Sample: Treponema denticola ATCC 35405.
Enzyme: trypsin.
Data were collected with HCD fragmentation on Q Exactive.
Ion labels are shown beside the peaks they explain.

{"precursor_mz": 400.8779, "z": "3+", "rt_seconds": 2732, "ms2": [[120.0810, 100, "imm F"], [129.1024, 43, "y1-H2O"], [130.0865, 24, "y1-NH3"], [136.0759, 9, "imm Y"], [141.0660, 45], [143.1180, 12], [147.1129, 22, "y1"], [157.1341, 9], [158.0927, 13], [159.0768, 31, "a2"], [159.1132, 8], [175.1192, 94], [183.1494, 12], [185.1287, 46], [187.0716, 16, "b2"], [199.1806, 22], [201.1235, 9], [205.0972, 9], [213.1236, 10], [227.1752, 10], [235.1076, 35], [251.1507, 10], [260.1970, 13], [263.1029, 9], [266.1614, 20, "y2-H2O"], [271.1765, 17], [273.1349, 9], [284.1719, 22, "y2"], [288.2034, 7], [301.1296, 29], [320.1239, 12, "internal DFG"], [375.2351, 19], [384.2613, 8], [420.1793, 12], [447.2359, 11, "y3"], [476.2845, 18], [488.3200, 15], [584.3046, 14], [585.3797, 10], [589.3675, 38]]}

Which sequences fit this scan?
ADFGLIHYHK - confident, 99%

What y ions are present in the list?
y1, y2 and y3.